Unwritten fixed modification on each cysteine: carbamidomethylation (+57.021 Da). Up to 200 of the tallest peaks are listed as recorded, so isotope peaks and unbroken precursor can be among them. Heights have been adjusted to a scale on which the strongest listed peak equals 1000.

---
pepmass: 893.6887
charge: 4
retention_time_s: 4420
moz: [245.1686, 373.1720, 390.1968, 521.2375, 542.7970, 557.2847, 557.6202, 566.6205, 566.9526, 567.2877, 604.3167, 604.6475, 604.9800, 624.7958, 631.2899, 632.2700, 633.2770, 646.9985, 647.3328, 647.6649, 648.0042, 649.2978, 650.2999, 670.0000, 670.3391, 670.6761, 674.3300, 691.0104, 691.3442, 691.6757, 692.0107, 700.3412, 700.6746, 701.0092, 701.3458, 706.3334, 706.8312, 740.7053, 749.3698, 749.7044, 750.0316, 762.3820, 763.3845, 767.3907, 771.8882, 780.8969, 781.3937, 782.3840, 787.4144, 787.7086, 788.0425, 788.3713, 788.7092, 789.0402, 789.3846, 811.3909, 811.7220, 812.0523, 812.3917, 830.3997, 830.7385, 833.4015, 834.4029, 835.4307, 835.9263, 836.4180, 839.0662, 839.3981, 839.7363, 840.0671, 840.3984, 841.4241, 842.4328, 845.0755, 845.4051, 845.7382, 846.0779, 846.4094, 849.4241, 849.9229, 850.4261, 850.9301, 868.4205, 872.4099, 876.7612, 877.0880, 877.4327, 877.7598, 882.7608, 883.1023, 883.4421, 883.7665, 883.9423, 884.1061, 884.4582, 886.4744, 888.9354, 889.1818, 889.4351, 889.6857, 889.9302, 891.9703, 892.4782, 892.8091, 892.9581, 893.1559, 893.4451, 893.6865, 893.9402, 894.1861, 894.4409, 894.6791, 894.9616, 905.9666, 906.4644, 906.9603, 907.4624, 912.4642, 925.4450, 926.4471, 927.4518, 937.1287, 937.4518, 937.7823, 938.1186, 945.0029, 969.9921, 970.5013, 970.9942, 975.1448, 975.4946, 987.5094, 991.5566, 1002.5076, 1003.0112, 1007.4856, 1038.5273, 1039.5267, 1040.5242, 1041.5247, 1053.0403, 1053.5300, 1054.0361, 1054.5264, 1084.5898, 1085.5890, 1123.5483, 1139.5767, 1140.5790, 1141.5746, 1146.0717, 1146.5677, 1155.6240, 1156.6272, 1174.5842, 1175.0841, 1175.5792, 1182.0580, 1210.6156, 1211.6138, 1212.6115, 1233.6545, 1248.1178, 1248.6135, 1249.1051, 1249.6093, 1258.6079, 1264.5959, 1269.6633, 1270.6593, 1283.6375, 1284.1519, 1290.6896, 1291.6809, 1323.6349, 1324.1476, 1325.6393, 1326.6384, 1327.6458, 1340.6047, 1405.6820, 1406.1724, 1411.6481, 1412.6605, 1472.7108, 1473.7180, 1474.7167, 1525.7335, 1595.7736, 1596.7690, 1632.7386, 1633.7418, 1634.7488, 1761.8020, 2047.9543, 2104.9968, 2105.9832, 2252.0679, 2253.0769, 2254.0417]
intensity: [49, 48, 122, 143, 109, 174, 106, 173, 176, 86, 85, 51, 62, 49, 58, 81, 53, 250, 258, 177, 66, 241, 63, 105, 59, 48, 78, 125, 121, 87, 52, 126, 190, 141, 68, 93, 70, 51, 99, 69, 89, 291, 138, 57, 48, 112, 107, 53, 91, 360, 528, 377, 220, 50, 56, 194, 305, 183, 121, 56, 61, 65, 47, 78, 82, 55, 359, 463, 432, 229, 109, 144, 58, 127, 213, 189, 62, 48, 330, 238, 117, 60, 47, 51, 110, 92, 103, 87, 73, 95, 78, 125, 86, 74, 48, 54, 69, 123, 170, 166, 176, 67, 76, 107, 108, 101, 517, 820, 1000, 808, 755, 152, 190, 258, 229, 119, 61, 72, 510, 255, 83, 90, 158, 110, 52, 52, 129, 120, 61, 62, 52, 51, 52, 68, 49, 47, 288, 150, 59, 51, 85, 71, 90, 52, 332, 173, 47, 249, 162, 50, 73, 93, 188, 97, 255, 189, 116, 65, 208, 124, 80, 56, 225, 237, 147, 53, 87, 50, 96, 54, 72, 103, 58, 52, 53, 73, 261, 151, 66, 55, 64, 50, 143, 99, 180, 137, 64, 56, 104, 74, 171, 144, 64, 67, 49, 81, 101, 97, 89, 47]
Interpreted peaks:
| m/z | ion |
|---|---|
| 373.1720 | y3-NH3+ |
| 390.1968 | y3+ |
| 521.2375 | y4+ |
| 566.6205 | b14+++ |
| 566.9526 | b14+++ 13C |
| 567.2877 | b14+++ 13C2 |
| 604.3167 | b15+++ |
| 604.6475 | b15+++ 13C |
| 604.9800 | b15+++ 13C2 |
| 631.2899 | y5-H2O+ |
| 632.2700 | y5-NH3+ |
| 633.2770 | y5-NH3+ 13C |
| 646.9985 | b16+++ |
| 647.3328 | b16+++ 13C |
| 647.6649 | b16+++ 13C2 |
| 648.0042 | b16+++ 13C3 |
| 649.2978 | y5+ |
| 650.2999 | y5+ 13C |
| 700.3412 | b17+++ |
| 700.6746 | b17+++ 13C |
| 701.0092 | b17+++ 13C2 |
| 701.3458 | b17+++ 13C3 |
| 749.3698 | b18+++ |
| 749.7044 | b18+++ 13C |
| 762.3820 | y6+ |
| 763.3845 | y6+ 13C |
| 771.8882 | b13-H2O++ |
| 780.8969 | b13++ |
| 781.3937 | b13++ 13C |
| 787.7086 | b19+++ |
| 788.0425 | b19+++ 13C |
| 788.3713 | b19+++ 13C2 |
| 788.7092 | b19+++ 13C3 |
| 811.3909 | b20+++ |
| 811.7220 | b20+++ 13C |
| 812.0523 | b20+++ 13C2 |
| 812.3917 | b20+++ 13C3 |
| 845.0755 | b21+++ |
| 845.4051 | b21+++ 13C |
| 845.7382 | b21+++ 13C2 |
| 846.0779 | b21+++ 13C3 |
| 849.4241 | b14++ |
| 849.9229 | b14++ 13C |
| 850.4261 | b14++ 13C2 |
| 850.9301 | b14++ 13C3 |
| 882.7608 | b22+++ |
| 883.1023 | b22+++ 13C |
| 883.4421 | b22+++ 13C2 |
| 888.9354 | precursor-H2O++++ |
| 889.1818 | precursor-NH3++++ |
| 889.4351 | precursor-NH3++++ 13C |
| 889.6857 | precursor-NH3++++ 13C2 |
| 889.9302 | precursor-NH3++++ 13C3 |
| 905.9666 | b15++ |
| 906.4644 | b15++ 13C |
| 906.9603 | b15++ 13C2 |
| 907.4624 | b15++ 13C3 |
| 925.4450 | y7+ |
| 926.4471 | y7+ 13C |
| 927.4518 | y7+ 13C2 |
| 937.1287 | b23+++ |
| 937.4518 | y15++ |
| 969.9921 | b16++ |
| 970.5013 | b16++ 13C |
| 1038.5273 | y8+ |
| 1039.5267 | y8+ 13C |
| 1040.5242 | y8+ 13C2 |
| 1041.5247 | y8+ 13C3 |
| 1123.5483 | b18++ |
| 1139.5767 | y9+ |
| 1140.5790 | y9+ 13C |
| 1141.5746 | y9+ 13C2 |
| 1210.6156 | y10+ |
| 1211.6138 | y10+ 13C |
| 1212.6115 | y10+ 13C2 |
| 1258.6079 | b21-NH3++ |
| 1323.6349 | b22++ |
| 1324.1476 | b22++ 13C |
| 1325.6393 | y11+ |
| 1326.6384 | y11+ 13C |
| 1327.6458 | y11+ 13C2 |
| 1472.7108 | y12+ |
| 1473.7180 | y12+ 13C |
| 1474.7167 | y12+ 13C2 |
| 1525.7335 | b25++ |
| 1632.7386 | y13+ |
| 1633.7418 | y13+ 13C |
| 1634.7488 | y13+ 13C2 |
Interpretation: MRLTIPCRALTCSHLQCFDATLYIQMNEK selected as M+1
Confidence: very likely
Other contenders: n/a
Protein's organism: Homo sapiens
Measured neutral mass: 3570.726 Da (M+1 peak)
Order taken from the database: M1-S13, N27-K29

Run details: Biological source: Homo sapiens. Sample conditions: strain: U2OS; treatment: hydroxyurea; time: 24 h; extract: His10-SUMO-2 conjugate purification (denaturing). enzyme=trypsin. Ions fragmented via HCD.